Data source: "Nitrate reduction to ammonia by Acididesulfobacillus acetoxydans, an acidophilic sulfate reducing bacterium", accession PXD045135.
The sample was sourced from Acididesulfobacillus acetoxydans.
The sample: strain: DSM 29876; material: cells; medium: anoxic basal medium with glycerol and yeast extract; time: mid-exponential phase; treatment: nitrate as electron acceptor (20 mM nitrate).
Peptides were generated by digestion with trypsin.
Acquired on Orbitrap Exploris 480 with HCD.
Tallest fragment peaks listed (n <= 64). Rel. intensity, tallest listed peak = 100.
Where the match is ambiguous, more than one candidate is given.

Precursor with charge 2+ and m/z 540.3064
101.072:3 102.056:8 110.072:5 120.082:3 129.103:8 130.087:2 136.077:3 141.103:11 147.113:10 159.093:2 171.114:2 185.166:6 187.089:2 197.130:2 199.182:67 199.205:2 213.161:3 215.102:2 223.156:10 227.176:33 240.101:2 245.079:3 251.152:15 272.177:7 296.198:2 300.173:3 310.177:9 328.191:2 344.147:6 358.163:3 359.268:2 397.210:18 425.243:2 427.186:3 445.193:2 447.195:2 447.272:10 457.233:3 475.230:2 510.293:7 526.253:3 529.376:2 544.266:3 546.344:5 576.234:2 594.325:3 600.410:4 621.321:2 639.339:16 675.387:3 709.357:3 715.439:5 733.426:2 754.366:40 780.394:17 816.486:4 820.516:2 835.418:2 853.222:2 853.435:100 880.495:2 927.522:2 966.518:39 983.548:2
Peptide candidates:
1) ILVDELSYK [confident, 99%]
Chemical formula: C50H82N10O16
Intensity explained: 71%
Source protein: S-adenosyl-L-methionine-dependent methyltransferase (DEACI_2811, A0A8S0X6D3)
Protein positions: 93-101
Organism: Acididesulfobacillus acetoxydans
Neutral mass: 1078.598 Da
Peak annotations:
101.072 3 ?
102.056 8 Imm-E
110.072 5 ?
120.082 3 ?
129.103 8 y1-18
130.087 2 y1-17
136.077 3 Imm-Y
141.103 11 ?
147.113 10 y1
159.093 2 ?
171.114 2 ?
185.166 6 int. LV-28
187.089 2 ?
197.130 2 ?
199.182 67 a2
199.205 2 ?
213.161 3 int. LV
215.102 2 int. VD
223.156 10 ?
227.176 33 b2
240.101 2 ?
245.079 3 int. DE
251.152 15 ?
272.177 7 ?
296.198 2 ?
300.173 3 ?
310.177 9 y2
328.191 2 int. LVD
344.147 6 int. VDE
358.163 3 int. DEL
359.268 2 ?
397.210 18 y3
425.243 2 ?
427.186 3 ?
445.193 2 int. DELS
447.195 2 ?
447.272 10 ?
457.233 3 int. LVDE
475.230 2 ?
510.293 7 y4
526.253 3 ?
529.376 2 ?
544.266 3 ?
546.344 5 ?
576.234 2 ?
594.325 3 ?
600.410 4 ?
621.321 2 y5-18
639.339 16 y5
675.387 3 ?
709.357 3 ?
715.439 5 ?
733.426 2 ?
754.366 40 y6
780.394 17 ?
816.486 4 ?
820.516 2 ?
835.418 2 y7-18
853.222 2 ?
853.435 100 y7
880.495 2 ?
927.522 2 ?
966.518 39 y8
983.548 2 ?
Probably mixed in: HIPVVEQTDAGLLVK (3+, m/z 540.31): b2 251.152, y3 359.268, b4 447.272, y5 529.376, b5 546.344, y6 600.410, b6 675.387, y7 715.439, y8 816.486